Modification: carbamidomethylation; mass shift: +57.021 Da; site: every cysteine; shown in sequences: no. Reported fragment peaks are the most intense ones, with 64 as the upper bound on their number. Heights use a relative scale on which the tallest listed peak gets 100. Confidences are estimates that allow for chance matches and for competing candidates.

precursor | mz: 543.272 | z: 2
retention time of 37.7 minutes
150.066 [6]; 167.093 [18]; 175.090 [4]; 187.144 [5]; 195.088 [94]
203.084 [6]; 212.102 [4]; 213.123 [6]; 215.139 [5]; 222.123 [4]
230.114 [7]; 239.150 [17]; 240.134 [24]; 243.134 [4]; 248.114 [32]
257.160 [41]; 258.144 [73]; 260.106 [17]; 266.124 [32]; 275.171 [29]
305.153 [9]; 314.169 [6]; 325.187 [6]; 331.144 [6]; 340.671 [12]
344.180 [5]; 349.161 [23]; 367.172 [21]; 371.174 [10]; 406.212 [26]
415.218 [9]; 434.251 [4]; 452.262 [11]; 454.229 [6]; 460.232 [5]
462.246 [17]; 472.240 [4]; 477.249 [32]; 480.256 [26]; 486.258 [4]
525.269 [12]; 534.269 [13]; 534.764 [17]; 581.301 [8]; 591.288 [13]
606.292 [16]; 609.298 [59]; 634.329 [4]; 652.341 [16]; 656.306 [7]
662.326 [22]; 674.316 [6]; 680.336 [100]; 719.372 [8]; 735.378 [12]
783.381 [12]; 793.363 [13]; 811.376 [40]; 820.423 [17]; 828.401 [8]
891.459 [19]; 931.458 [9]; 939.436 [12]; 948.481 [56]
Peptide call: HGATIEAMQK
Match confidence: 99%
Mods: none
Calculated monoisotopic mass: 1084.5335 Da
Intensity explained: 88%
Bonds covered: 9 of 9
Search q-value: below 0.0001
Species: Ruegeria pomeroyi
Observed mass: 1084.529 Da
Peak assignments: 680.336 -> b(7), 195.088 -> b(2), 258.144 -> y(2)-17, 609.298 -> b(6), 948.481 -> y(9), 257.160 -> y(2)-18, 811.376 -> b(8), 477.249 -> y(4), 248.114 -> b(3)-18, 266.124 -> b(3), 275.171 -> y(2), 406.212 -> y(3), 480.256 -> b(5), 349.161 -> b(4)-18, 662.326 -> b(7)-18, 367.172 -> b(4), 891.459 -> y(8), 167.093 -> a(2), 260.106 -> internal MQ, 462.246 -> b(5)-18, 534.764 -> precursor-17^2, 820.423 -> y(7), 652.341 -> a(7), 606.292 -> y(5), 534.269 -> precursor-18^2, 793.363 -> b(8)-18, 591.288 -> b(6)-18, 340.671 -> b(7)^2, 783.381 -> a(8), 939.436 -> b(9), 452.262 -> a(5), 305.153 -> b(6)^2, 931.458 -> y(9)-17, 415.218 -> internal ATIE, 581.301 -> a(6), 719.372 -> y(6), 230.114 -> internal GAT, 203.084 -> internal AM, 314.169 -> internal IEA, 331.144 -> internal AMQ, 215.139 -> internal TI, 187.144 -> internal TI-28, 344.180 -> internal TIE, 243.134 -> internal IE, 175.090 -> internal AM-28, 212.102 -> internal GAT-18

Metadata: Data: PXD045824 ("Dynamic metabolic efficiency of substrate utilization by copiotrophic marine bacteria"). Organisms in this study: Alteromonas macleodii and Ruegeria pomeroyi DSS-3. The sample: strain: DSS-3; material: cells; medium: acetate. Digestion protease: trypsin. Spectra from Orbitrap Fusion.